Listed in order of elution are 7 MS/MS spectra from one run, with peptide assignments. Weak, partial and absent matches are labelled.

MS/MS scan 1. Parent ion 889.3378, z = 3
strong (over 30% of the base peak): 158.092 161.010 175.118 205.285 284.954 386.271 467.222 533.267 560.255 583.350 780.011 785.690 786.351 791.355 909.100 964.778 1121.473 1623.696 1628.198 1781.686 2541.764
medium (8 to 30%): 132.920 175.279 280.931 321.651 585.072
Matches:
1. [TMT6plex]-RQS[Phospho]SS[Phospho]SAGDS[Phospho]DGEREDSAAER (15%)
2. [TMT6plex]-RQS[Phospho]S[Phospho]SSAGDS[Phospho]DGEREDSAAER (10%)
3. [TMT6plex]-RQS[Phospho]S[Phospho]S[Phospho]SAGDSDGEREDSAAER (10%)
4. [TMT6plex]-RQS[Phospho]SSS[Phospho]AGDS[Phospho]DGEREDSAAER (10%)
Ions assigned under the best match:
y1-17 158.092
y1 175.118
b1 386.271
y8^2 467.222
y5 533.267
y10^2 560.255
b3-98 583.350

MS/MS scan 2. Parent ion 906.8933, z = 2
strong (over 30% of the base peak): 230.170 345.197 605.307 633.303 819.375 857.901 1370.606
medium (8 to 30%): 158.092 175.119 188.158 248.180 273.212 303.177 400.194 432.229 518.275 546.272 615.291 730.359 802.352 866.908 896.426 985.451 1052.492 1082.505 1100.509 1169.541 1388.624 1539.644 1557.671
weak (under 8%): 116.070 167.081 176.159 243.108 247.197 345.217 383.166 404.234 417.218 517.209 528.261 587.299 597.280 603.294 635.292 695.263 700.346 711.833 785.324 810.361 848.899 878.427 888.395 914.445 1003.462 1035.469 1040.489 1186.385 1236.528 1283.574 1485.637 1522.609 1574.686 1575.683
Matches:
1. [TMT6plex]-N[Deamidated]S[Phospho]NSPPSPSSMNQR (90%)
Ions assigned:
y1-17 158.092
y1 175.119
intact tag 230.170
int. NQ 243.108
y2 303.177
b1 345.197
y3-17 400.194
y3 417.218
int. PSSMN 517.209
b3-98 528.261
b4-98 615.291
y5 635.292
b4-18 695.263
y7-17 802.352
y7 819.375
prec-98^2 857.901
y8-18 888.395
b7-98 896.426
y9-18 985.451
y9 1003.462
y10-18 1082.505
y10 1100.509
y11-18 1169.541
y12-18 1283.574
y13-98 1370.606

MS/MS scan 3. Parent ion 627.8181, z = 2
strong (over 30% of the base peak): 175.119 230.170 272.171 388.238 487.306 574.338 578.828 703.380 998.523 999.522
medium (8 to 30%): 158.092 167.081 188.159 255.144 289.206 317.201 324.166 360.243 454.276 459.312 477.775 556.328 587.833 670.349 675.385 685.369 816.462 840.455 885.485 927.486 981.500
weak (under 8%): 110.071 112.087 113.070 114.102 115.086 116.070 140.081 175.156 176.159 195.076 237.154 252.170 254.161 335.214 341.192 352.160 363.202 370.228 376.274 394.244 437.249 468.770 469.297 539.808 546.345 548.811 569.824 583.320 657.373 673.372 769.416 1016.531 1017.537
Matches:
1. [TMT6plex]-SAVSELS[Phospho]PR (99%)
Ions assigned:
imm R-17 112.087
y1-17 158.092
y1 175.119
intact tag 230.170
y2-18 254.161
y2-17 255.144
y2 272.171
a1 289.206
b1 317.201
y3-98 341.192
a2 360.243
b2-18 370.228
b2 388.238
y4-98 454.276
a3 459.312
b3-18 469.297
b3 487.306
a4 546.345
b4-18 556.328
b4 574.338
prec-98^2 578.828
y5-98 583.320
y6-98 670.349
a5 675.385
b5-18 685.369
b5 703.380
y7-98 769.416
b6 816.462
y8-98 840.455
b7-98 885.485

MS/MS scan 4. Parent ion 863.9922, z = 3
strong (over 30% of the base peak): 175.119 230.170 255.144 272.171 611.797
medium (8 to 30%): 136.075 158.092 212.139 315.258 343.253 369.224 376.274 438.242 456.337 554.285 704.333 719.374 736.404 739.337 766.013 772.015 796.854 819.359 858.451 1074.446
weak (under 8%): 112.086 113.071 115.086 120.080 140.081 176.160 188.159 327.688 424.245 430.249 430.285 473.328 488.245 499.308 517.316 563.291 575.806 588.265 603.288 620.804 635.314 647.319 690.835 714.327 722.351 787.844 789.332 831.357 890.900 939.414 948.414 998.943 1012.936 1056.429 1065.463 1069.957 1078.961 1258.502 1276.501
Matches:
1. [TMT6plex]-LSSSDRYS[Phospho]DAS[Phospho]DDS[Phospho]FSEPR (98%)
Ions assigned:
imm R-17 112.086
imm F 120.080
imm Y 136.075
y1-17 158.092
y1 175.119
intact tag 230.170
y2-17 255.144
y2 272.171
a1 315.258
b1 343.253
b2 430.285
b6^2 438.242
y4 488.245
b3-18 499.308
b3 517.316
b8-98^2 554.285
b9-98^2 611.797
y5 635.314
b10-98^2 647.319
y6-98 704.333
b5 719.374
y7-98 819.359
b6-17 858.451

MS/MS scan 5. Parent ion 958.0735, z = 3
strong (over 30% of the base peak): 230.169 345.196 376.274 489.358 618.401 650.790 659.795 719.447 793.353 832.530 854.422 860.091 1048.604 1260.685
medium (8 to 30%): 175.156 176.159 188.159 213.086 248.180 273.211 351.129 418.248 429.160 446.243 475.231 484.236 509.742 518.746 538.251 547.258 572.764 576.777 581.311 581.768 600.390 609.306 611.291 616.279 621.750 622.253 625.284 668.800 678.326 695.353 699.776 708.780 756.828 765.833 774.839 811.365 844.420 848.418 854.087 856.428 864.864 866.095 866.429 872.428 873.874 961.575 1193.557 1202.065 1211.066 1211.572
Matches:
1. [TMT6plex]-DTYSDRS[Phospho]GSS[Phospho]S[Phospho]PDSEITELK[TMT6plex] (45%)
2. [TMT6plex]-DTYSDRS[Phospho]GS[Phospho]SS[Phospho]PDSEITELK[TMT6plex] (35%)
3. [TMT6plex]-DTYSDRS[Phospho]GS[Phospho]S[Phospho]SPDSEITELK[TMT6plex] (5%)
Ions assigned under the best match:
int. PD 213.086
intact tag 230.169
b1 345.196
y1 376.274
a2 418.248
int. PDSE 429.160
b2 446.243
b6-18^2 475.231
b6^2 484.236
y2 489.358
b7-98^2 518.746
b8-98^2 547.258
a3 581.311
y3-18 600.390
b3 609.306
y3 618.401
b4-18 678.326
y4 719.447
b5-18 793.353
b5 811.365
y5 832.530
y6 961.575
y7 1048.604
y9 1260.685

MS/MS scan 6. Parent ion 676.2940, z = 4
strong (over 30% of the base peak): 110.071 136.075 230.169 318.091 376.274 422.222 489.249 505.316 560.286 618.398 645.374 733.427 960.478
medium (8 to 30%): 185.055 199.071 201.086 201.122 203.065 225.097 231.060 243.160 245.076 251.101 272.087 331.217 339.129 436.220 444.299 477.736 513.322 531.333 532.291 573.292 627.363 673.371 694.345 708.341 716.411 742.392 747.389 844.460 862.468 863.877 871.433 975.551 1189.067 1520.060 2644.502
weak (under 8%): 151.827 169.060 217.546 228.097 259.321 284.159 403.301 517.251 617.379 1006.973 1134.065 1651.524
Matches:
1. [TMT6plex]-GSDALS[Phospho]ETS[Phospho]S[Phospho]VSHIEDLEK[TMT6plex] (25%)
2. [TMT6plex]-GSDALS[Phospho]ETSS[Phospho]VS[Phospho]HIEDLEK[TMT6plex] (20%)
3. [TMT6plex]-GSDALS[Phospho]ETS[Phospho]SVS[Phospho]HIEDLEK[TMT6plex] (20%)
4. [TMT6plex]-GSDALS[Phospho]ET[Phospho]SS[Phospho]VSHIEDLEK[TMT6plex] (10%)
Ions assigned under the best match:
imm H 110.071
int. SD-18 185.055
int. SD 203.065
int. SH 225.097
intact tag 230.169
int. ED 245.076
y1 376.274
b3 489.249
y2 505.316
a4 532.291
b4 560.286
y3 618.398
a5 645.374
b5 673.371
y4 733.427
b6-98 742.392
y5-18 844.460
y5 862.468
b7-98 871.433
y6 975.551

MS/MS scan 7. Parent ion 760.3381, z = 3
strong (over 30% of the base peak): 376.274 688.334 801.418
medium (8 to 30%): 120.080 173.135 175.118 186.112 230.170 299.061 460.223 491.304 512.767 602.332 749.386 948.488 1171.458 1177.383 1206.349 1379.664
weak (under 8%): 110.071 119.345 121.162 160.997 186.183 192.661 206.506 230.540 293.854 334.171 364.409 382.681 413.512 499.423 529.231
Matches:
1. [TMT6plex]-DDIDLFGS[Phospho]DNEEEDK[TMT6plex] (99%)
Ions assigned:
imm F 120.080
intact tag 230.170
y1 376.274
b2 460.223
y2 491.304
y3-18 602.332
b4 688.334
y4 749.386
b5 801.418
b6 948.488

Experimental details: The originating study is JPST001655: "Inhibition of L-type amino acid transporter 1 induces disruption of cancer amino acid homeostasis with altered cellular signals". The sample comes from Homo sapiens. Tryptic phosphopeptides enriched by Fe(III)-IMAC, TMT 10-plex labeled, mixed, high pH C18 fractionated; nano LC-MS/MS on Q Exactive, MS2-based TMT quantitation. Recorded for this sample: material: biliary tract cancer cells; strain: KKU-100; time: 30 min; extract: Fe(III)-IMAC phosphopeptide enrichment. The proteins underwent trypsin digestion. Note that the instrument was Q Exactive.